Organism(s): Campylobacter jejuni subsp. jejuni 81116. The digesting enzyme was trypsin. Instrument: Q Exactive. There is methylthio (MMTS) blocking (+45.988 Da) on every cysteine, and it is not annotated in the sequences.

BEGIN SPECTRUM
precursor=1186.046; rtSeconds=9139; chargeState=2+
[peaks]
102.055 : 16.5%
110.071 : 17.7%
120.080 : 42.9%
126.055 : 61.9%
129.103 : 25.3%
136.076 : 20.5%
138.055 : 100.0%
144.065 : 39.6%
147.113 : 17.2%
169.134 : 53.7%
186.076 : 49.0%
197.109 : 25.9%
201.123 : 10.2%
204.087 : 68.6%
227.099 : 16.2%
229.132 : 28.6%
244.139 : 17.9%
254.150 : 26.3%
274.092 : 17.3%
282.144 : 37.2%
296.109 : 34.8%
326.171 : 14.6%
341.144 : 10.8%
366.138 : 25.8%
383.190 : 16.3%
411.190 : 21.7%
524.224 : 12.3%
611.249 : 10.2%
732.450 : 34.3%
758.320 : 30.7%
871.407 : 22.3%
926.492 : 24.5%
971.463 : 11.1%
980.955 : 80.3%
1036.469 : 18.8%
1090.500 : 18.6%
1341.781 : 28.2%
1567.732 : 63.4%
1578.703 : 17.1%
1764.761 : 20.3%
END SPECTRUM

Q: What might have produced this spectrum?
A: [Gln->pyro-Glu]-QAVEPVGESKDDYVIFSDICK [99%]

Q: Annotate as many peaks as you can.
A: 102.055 -> imm(E), 120.080 -> imm(F), 129.103 -> y1-H2O, 136.076 -> imm(Y), 147.113 -> y1, 254.150 -> a3, 282.144 -> b3, 296.109 -> y2, 326.171 -> internal-VEP, 383.190 -> a4, 411.190 -> b4, 524.224 -> y4, 611.249 -> y5, 758.320 -> y6, 871.407 -> y7, 980.955 -> y17²⁺, 1036.469 -> y18-H2O²⁺, 1578.703 -> y13, 1764.761 -> y15

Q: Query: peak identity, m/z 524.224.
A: The peak at m/z 524.224 belongs to y4, i.e. the last 4 residues (DICK), charge 1+.